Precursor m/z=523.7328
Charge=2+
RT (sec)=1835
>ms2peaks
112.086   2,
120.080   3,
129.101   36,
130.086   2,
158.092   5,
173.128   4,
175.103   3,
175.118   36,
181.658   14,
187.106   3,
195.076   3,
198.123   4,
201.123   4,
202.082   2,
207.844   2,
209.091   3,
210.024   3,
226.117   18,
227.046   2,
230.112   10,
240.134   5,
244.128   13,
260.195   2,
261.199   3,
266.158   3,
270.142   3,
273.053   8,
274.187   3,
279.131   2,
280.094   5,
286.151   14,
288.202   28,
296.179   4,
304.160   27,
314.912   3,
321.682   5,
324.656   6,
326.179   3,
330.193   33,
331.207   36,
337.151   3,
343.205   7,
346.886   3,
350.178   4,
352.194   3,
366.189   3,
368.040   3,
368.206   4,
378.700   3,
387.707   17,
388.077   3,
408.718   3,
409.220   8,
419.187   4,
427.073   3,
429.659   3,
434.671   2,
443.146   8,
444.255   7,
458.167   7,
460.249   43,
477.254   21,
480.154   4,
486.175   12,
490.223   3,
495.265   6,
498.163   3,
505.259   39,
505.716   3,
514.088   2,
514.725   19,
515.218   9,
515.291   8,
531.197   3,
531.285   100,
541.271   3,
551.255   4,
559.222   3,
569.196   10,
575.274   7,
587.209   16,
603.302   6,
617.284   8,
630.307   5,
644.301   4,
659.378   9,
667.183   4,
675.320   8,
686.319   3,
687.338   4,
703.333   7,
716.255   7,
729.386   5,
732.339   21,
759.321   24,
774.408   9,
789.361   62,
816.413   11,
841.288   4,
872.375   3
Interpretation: C[Pyro-carbamidomethyl]EDKAEGVR
Confidence: likely, 75%
Matched peaks:
mz,ion
112.09,Imm-R-NH3
158.09,y1-NH3
175.12,y1
273.05,b2
274.19,y2
321.68,y6-NH3++
330.19,y6++
331.21,y3
378.70,y7-H2O++
387.71,y7++
388.08,b3
460.25,y4
498.16,b4-H2O
514.73,p-H2O++
515.22,p-NH3++
531.29,y5
569.20,b5-H2O
587.21,b5
659.38,y6
716.26,b6
774.41,y7

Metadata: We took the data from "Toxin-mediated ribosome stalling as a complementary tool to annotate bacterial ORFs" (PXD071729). Material from Mycobacterium tuberculosis H37Rv was analysed. Protein digestion was performed with trypsin. The measurements were made on Orbitrap Eclipse.